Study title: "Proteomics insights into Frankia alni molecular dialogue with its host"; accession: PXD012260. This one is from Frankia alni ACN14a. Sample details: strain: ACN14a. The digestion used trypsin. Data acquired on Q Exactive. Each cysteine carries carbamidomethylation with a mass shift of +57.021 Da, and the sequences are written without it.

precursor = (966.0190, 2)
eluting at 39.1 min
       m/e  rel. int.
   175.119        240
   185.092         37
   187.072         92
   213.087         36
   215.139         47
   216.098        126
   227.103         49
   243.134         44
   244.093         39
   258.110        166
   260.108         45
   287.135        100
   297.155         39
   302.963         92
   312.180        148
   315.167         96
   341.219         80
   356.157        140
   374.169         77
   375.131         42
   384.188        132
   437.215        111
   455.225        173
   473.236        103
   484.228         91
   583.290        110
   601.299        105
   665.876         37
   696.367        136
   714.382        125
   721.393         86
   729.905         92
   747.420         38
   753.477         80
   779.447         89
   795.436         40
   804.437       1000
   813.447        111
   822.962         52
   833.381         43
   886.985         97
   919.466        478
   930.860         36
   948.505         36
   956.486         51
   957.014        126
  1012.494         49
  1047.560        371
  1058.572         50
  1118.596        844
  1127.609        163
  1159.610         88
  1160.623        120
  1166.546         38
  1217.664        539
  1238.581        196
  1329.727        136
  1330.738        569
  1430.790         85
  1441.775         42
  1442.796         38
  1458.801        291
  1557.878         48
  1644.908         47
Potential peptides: {"SAGASVQLVAKDGPYAQLR": "99%"}
Modifications: none; Theoretical neutral mass: 1930.0272 Da; Explained intensity: 75%; Bond coverage: 13 of 18; Organism: Frankia alni
Peaks accounted for: 175.12 [y1] | 747.42 [y6] | 804.44 [y7] | 919.47 [y8] | 1047.56 [y9] | 1118.60 [y10] | 1217.66 [y11] | 1330.74 [y12] | 665.88 [y12(2+)] | 1458.80 [y13] | 729.91 [y13(2+)] | 1557.88 [y14] | 779.45 [y14(2+)] | 1644.91 [y15] | 822.96 [y15(2+)] | 886.99 [y17(2+)] | 216.10 [b3] | 287.14 [b4] | 374.17 [b5] | 473.24 [b6] | 601.30 [b7] | 714.38 [b8] | 813.45 [b9] | 1127.61 [b12] | 1441.78 [y13-17] | 721.39 [y13-17(2+)] | 356.16 [b5-18] | 455.23 [b6-18] | 583.29 [b7-18] | 696.37 [b8-18] | 795.44 [b9-18] | 957.01 [precursor-18(2+)] | 297.16 [internal-SVQ-18] | 315.17 [internal-SVQ] | 341.22 [internal-VQL]